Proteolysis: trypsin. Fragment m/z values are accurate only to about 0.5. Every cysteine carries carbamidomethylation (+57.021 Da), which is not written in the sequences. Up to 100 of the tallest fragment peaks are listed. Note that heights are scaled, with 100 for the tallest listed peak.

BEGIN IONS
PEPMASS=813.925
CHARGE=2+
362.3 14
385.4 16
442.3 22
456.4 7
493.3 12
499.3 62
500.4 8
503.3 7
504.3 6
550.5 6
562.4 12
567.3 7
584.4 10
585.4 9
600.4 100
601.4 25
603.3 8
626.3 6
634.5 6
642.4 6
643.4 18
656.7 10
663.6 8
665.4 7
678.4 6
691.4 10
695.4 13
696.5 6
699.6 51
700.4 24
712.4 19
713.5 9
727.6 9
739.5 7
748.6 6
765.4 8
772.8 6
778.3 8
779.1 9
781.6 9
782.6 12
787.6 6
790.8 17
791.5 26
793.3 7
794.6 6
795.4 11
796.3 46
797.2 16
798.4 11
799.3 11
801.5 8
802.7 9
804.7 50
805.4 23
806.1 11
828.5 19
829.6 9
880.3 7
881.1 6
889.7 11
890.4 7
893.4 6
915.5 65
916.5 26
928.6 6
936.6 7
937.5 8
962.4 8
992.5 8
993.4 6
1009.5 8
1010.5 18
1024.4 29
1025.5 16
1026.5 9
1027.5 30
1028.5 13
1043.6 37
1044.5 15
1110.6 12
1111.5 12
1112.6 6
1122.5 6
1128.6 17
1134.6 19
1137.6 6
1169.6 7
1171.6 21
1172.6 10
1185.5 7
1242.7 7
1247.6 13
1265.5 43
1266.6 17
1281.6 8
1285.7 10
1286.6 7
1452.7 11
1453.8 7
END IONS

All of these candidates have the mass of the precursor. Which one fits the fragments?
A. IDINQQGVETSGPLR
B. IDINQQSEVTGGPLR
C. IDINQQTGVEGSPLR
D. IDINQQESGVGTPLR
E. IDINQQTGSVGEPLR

Result: B, IDINQQSEVTGGPLR. Compare the matched b and y ions: 14 for A, 21 for B, 12 for C, 14 for D and 12 for E.

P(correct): 99%
Peak annotations:
385.4  y3
442.3  y4
456.4  b4
499.3  y5
500.4  y5 M+1
567.3  b5-NH3
584.4  b5
600.4  y6
601.4  y6 M+1
643.4  y12++
695.4  b6-NH3
696.5  b6-NH3 M+1
699.6  y7 or y13++
712.4  b6
713.5  b6 M+1
799.3  b7
804.7  prec-H2O++
828.5  y8
829.6  y8 M+1
915.5  y9
916.5  y9 M+1
928.6  b8
1009.5  b9-H2O
1010.5  b9-NH3
1027.5  b9
1028.5  b9 M+1
1043.6  y10
1044.5  y10 M+1
1110.6  b10-H2O
1111.5  b10-NH3
1112.6  b10-NH3 M+1
1128.6  b10
1171.6  y11
1172.6  y11 M+1
1185.5  b11
1242.7  b12
1285.7  y12
1286.6  y12 M+1
1452.7  b14
1453.8  b14 M+1